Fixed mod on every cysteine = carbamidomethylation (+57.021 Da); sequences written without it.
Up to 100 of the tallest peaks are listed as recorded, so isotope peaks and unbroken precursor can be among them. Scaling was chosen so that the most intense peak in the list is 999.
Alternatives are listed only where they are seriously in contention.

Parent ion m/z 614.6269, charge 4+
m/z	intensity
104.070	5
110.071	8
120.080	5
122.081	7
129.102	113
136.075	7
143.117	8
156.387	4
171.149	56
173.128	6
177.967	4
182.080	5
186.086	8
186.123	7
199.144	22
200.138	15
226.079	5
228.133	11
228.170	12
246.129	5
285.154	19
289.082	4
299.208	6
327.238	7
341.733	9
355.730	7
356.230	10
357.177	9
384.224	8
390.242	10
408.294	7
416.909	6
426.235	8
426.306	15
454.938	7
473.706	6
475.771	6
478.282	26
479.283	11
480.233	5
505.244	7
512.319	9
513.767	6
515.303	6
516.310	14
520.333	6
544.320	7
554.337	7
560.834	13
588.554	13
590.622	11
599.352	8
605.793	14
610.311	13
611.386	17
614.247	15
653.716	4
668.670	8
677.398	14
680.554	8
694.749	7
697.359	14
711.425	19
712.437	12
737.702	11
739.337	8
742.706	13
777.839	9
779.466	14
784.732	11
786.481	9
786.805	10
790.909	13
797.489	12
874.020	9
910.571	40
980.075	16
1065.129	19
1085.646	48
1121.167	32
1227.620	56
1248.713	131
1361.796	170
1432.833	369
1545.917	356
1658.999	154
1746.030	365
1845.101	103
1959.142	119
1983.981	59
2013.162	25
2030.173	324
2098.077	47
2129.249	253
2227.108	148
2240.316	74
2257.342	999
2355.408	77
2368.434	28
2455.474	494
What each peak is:
515.303: y4
1085.646: y9
1248.713: y10 +Y
416.909: y10^3
1361.796: y11 +L
1432.833: y12 +A
478.282: y12^3
1545.917: y13 +L
1658.999: y14 +L
1746.030: y15 +S
1845.101: y16 +V
1959.142: y17 +N
980.075: y17^2
653.716: y17^3
2030.173: y18 +A
677.398: y18^3
2129.249: y19 +V
1065.129: y19^2
2257.342: y20 +K
199.144: b2 +VV
327.238: b3 +K
426.306: b4 +V
611.386: b6 +AN
355.730: b7^2 +V
797.489: b8 +S
910.571: b9 +L
2013.162: y18-NH3
2240.316: y20-NH3
408.294: b4-H2O
390.242: b8-H2O^2
171.149: a2
2455.474: prec
186.086: int. AN
186.123: int. KG
228.170: int. VK
285.154: int. VAN
299.208: int. KVA
384.224: int. VANV
136.075: imm(Y)
Candidates, best first:
1. VVKVANVSLLALYKGKKERPRS - confident
PTMs: none
Chemical formula: C111H195N33O29
Theoretical neutral mass: 2454.4798 Da
Cleavages seen: 13 of 21
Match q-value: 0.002
Precursor neutral mass: 2454.478 Da

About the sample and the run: Peptides analyzed as is, no protease digest. The instrument used was Orbitrap Fusion Lumos.